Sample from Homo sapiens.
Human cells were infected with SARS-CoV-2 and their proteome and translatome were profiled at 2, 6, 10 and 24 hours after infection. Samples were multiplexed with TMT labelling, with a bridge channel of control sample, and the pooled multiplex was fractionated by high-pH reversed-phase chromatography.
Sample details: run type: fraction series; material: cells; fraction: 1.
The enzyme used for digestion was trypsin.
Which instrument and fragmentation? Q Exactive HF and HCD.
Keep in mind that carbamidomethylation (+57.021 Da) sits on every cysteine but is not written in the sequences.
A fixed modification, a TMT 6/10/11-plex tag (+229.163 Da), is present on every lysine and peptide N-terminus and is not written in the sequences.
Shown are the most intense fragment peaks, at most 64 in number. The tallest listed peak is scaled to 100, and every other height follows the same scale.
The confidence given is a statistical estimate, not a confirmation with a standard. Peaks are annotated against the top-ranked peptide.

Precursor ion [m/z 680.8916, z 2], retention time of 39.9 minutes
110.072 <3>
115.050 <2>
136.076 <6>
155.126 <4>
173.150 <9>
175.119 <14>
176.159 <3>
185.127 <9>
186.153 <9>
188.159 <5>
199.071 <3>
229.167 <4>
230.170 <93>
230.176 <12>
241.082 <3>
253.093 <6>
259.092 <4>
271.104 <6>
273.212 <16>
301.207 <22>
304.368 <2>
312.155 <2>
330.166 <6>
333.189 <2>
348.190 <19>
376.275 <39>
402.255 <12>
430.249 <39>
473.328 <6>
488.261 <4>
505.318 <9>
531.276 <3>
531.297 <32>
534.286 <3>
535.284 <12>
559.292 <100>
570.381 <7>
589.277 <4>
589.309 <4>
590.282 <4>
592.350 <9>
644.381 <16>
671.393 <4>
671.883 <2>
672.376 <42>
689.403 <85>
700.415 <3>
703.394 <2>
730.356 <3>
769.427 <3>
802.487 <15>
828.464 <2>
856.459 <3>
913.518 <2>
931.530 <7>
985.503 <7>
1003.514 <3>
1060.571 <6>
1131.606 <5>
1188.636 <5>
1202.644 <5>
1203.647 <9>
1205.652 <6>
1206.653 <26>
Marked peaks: 376.28 [y1 +K] | 505.32 [y2 +E] | 592.35 [y3 +S] | 689.40 [y4 +P] | 802.49 [y5 +L] | 931.53 [y6 +E] | 1060.57 [y7 +E] | 301.21 [b1 +A] | 430.25 [b2 +E] | 559.29 [b3 +E] | 672.38 [b4 +L] | 769.43 [b5 +P] | 856.46 [b6 +S] | 985.50 [b7 +E] | 671.39 [y4-H2O] | 913.52 [y6-H2O] | 273.21 [a1] | 402.26 [a2] | 531.30 [a3] | 644.38 [a4] | 828.46 [a6] | 671.88 [prec-H2O++] | 241.08 [int EE-H2O] | 259.09 [int EE] | 230.17 [intact tag]
Candidate: AEELPSEK (almost certain)
Calculated monoisotopic mass: 1359.7651 Da
Bonds covered: 7 of 7
Protein's organism: Homo sapiens
Neutral mass: 1359.769 Da
Residues the ladder does not order: none